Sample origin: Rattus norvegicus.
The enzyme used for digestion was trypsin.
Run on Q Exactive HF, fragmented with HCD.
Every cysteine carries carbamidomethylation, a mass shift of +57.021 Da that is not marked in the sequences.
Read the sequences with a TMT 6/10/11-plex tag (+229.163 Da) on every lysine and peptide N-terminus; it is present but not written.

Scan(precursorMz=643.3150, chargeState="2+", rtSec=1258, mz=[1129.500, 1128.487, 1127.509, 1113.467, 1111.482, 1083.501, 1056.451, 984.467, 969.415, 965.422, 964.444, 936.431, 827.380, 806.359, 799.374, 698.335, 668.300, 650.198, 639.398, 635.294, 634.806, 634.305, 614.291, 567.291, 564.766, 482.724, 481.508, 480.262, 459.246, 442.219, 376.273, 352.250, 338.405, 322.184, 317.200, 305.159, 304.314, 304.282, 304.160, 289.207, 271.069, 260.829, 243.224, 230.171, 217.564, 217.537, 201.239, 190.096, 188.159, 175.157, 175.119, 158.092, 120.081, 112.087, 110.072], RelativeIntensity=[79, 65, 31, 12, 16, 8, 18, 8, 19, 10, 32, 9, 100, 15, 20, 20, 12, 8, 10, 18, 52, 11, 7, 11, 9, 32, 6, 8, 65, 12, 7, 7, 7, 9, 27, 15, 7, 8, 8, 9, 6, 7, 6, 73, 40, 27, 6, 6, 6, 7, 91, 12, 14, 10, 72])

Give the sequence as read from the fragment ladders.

The neutral mass calculated from the precursor m/z 643.3150 and charge 2+ is 1284.615 Da.

From a start of water plus a proton (19.018), the y ions read from the C-terminal end:
y1 175.119: +156.101 = R
y2 322.184: +147.065 = F
y3 459.246: +137.062 = H
y(n) 806.359: +347.113 = a stretch that the mass alone does not identify
y(n) 969.415: +163.056 = Y
From the end of the y ladder to the whole peptide (MH+): 316.21 = S with the terminal +229.16

b ladder, read from the N-terminal end, beginning with a proton (1.007):
b1 317.200: +316.193 = S with the terminal +229.16
b2 480.262: +163.062 = Y
b3 567.291: +87.029 = S
b4 698.335: +131.044 = M
b5 827.380: +129.045 = E
b6 964.444: +137.064 = H
Interval from the last b ion to the full peptide (MH+ less H2O): 303.17 = perhaps F + R (order unknown)

The spectrum is assigned to SYSMEHFR, calculated mass 1284.612 Da.

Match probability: 0.99
Peak labels:
- 175.119: y1
- 322.184: y2
- 459.246: y3
- 806.359: y6
- 969.415: y7
- 317.200: b1
- 480.262: b2
- 567.291: b3
- 698.335: b4
- 827.380: b5
- 964.444: b6
- 482.724: b6^2+
- 158.092: y1-NH3
- 305.159: y2-NH3
- 442.219: y3-NH3
- 289.207: a1
- 634.305: p-H2O^2+
- 634.806: p-NH3^2+
- 110.072: immonium H
- 112.087: immonium R-NH3
- 120.081: immonium F
- 230.171: intact tag